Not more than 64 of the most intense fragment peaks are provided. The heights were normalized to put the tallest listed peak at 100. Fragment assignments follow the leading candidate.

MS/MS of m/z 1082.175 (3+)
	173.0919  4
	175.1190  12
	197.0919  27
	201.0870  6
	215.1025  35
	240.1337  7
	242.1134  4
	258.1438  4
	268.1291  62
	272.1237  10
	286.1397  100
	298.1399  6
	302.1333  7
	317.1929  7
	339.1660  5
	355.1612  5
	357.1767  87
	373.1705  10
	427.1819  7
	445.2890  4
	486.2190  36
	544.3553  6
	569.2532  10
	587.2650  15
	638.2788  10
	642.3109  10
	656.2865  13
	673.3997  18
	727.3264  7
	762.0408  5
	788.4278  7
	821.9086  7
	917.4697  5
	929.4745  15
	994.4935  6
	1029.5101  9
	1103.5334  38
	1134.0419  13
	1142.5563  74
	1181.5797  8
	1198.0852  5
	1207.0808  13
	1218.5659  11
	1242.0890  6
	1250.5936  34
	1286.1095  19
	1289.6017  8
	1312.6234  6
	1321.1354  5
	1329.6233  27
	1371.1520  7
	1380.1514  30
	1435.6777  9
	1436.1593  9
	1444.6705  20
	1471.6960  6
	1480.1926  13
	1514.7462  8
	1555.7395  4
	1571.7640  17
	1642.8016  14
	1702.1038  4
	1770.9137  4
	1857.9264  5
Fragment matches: 175.1190 = y1+; 317.1929 = y3+; 445.2890 = y4+; 544.3553 = y5+; 673.3997 = y6+; 788.4278 = y7+; 917.4697 = y8+; 1103.5334 = y10+; 1218.5659 = y11+; 1289.6017 = y12+; 1514.7462 = y14+; 1571.7640 = y15+; 1642.8016 = y16+; 821.9086 = y16++; 1770.9137 = y17+; 1857.9264 = y18+; 929.4745 = y18++; 1029.5101 = y20++; 1142.5563 = y22++; 1207.0808 = y23++; 1250.5936 = y24++; 1286.1095 = y25++; 1329.6233 = y26++; 1380.1514 = y27++; 1444.6705 = y28++; 1480.1926 = y29++; 215.1025 = b2+; 286.1397 = b3+; 357.1767 = b4+; 486.2190 = b5+; 587.2650 = b6+; 1134.0419 = y22-NH3++; 1242.0890 = y24-NH3++; 1371.1520 = y27-H2O++; 1435.6777 = y28-H2O++; 1436.1593 = y28-NH3++; 197.0919 = b2-H2O+; 268.1291 = b3-H2O+; 339.1660 = b4-H2O+; 569.2532 = b6-H2O+; 656.2865 = b7-H2O+; 727.3264 = b8-H2O+; 258.1438 = a3+; 173.0919 = TA internal; 201.0870 = AE internal; 272.1237 = AAE internal; 298.1399 = PEA internal; 302.1333 = AET internal; 373.1705 = TAAE internal; 427.1819 = EPEA internal; 642.3109 = PEAESK internal
Putative IDs:
1) [Acetyl]-ATAAETSASEPEAESKAGPKADGEEDEVKAAR (near certain)
Modifications: acetylation on the N-terminus
Chemical formula: C132H214N38O57
Theoretical neutral mass: 3243.5015 Da
Intensity explained: 93%
Protein: Spliceosome associated factor 3, U4/U6 recycling protein (SART3, Q15020)
Protein positions: 2-33
Taxon: Homo sapiens
Neutral mass: 3243.503 Da

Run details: The sample under study is from Homo sapiens. Recorded for this sample: clinical group: histologically normal; time: fetal; material: ovary; extract: basic reversed-phase peptide fractionation; method: basic reversed-phase fractionation, LTQ Orbitrap Elite; fraction: 03. Digestion enzyme: trypsin. Fragmentation: HCD.